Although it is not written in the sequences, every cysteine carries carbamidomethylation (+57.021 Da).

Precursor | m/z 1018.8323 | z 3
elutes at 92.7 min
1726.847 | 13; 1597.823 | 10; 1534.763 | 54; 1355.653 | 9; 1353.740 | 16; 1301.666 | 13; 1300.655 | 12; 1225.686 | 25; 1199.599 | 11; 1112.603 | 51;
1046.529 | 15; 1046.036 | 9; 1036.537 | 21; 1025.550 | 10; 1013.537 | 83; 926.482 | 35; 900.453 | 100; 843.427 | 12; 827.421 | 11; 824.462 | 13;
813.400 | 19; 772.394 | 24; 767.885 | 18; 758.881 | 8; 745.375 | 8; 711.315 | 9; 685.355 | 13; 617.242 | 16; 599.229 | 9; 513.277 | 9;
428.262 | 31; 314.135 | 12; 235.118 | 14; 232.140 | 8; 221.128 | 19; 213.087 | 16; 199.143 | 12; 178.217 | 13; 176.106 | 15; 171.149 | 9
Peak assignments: 221.128 = a2; 314.135 = TPD internal; 513.277 = y4; 617.242 = PDTTSD internal; 758.881 = y13-H2O++; 767.885 = y13++; 824.462 = y7; 1036.537 = y9; 1046.036 = y19++; 1046.529 = y19++ iso1; 1199.599 = y10; 1300.655 = y11; 1301.666 = y11 iso1; 1534.763 = y13
Proposed sequence: FTPDTTSDVAAGMLIPHTYPDTPIHTQK
ID confidence: 0.90
Other possibilities: n/a
PTMs: none
Elemental formula: C136H208N34O44S
Monoisotopic mass: 3053.4804 Da
Error: -1.8 ppm
Share of listed intensity explained: 29%
Protein: D-aspartate oxidase (DDO, Q99489)
Residues: 38-65
Residues the ladder does not order: F1-V9, A10-I15, P16-H17, P20-D21, T22-I24, H25-K28
Further peaks fit a co-eluting peptide: VVIEDEQLVLGASQEPVGR (2+), giving 199.143 = b2; 232.140 = y2; 428.262 = y4; 772.394 = y7; 813.400 = b7; 843.427 = y8; 900.453 = y9; 926.482 = b8; 1013.537 = y10; 1025.550 = b9; 1112.603 = y11; 1225.686 = y12; 1353.740 = y13; 1597.823 = y15; 1726.847 = y16

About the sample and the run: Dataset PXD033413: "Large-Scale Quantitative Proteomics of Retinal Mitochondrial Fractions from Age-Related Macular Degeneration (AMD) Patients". Sample species: Homo sapiens. Sample details: material: retinal pigment epithelium, organelle-enriched fraction; clinical group: early AMD (Minnesota Grading System stage 2). The enzyme used for digestion was trypsin. Analysis was carried out on Orbitrap Fusion Lumos.